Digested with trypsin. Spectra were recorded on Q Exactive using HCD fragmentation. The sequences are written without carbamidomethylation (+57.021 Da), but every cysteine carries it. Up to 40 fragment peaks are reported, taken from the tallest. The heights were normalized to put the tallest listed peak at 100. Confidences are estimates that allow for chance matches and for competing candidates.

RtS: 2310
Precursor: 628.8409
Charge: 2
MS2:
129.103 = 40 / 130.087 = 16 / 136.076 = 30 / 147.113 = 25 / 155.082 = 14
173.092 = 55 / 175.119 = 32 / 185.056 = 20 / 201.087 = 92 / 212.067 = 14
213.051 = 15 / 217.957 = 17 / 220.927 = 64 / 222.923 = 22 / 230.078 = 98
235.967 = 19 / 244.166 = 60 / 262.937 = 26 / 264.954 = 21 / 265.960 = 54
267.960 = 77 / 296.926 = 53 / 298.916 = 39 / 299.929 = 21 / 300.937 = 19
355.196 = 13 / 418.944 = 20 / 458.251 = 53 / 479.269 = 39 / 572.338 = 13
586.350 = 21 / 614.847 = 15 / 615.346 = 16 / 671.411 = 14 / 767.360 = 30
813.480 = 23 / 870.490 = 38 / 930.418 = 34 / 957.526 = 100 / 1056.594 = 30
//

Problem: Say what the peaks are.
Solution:
mz,ion
173.09,a2
175.12,y1
201.09,b2
458.25,y3
479.27,y9^2+
586.35,y4
813.48,y7
870.49,y8
957.53,y9
1056.59,y10

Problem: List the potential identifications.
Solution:
- AEVSGGGIKPWR | 99%

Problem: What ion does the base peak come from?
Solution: The annotation at m/z 957.526 is y9, which stands for the last 9 residues (SGGGIKPWR), charge 1+.